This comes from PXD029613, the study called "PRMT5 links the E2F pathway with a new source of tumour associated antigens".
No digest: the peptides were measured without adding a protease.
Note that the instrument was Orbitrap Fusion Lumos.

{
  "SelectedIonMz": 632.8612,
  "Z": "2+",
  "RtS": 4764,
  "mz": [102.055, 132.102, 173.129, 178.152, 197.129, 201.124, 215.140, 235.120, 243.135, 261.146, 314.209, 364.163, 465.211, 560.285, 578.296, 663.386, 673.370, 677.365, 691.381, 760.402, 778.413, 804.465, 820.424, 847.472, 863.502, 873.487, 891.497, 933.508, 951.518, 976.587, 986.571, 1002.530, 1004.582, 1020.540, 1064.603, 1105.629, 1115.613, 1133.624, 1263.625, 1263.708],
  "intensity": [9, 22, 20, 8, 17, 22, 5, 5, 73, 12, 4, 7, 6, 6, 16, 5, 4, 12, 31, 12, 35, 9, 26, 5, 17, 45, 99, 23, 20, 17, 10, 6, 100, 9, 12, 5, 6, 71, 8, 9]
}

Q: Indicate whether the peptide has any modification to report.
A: None to report.

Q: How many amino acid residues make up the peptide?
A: It contains 11 residues.

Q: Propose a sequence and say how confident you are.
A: SLLPHETLLEI
Conf.: firm, 99%
Lower-ranked matches: n/a

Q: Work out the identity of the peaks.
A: imm E at 102.06, y1 at 132.10, a2 at 173.13, int(TL-18) at 197.13, b2 at 201.12, int(TL) at 215.14, int(PH) at 235.12, y2-18 at 243.14, y2 at 261.15, b3 at 314.21, int(PHE) at 364.16, int(PHET) at 465.21, int(PHETL) at 578.30, b6 at 677.37, int(PHETLL) at 691.38, b7-18 at 760.40, b7 at 778.41, a8 at 863.50, b8-18 at 873.49, b8 at 891.50, y8-18 at 933.51, y8 at 951.52, a9 at 976.59, b9-18 at 986.57, b9 at 1004.58, y9 at 1064.60, a10 at 1105.63, b10-18 at 1115.61, b10 at 1133.62

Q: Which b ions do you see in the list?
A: b2, b3, b6, b7, b8, b9 and b10.

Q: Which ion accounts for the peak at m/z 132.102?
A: The ion observed at m/z 132.102 is y1. It represents the last residue (I), charge 1+.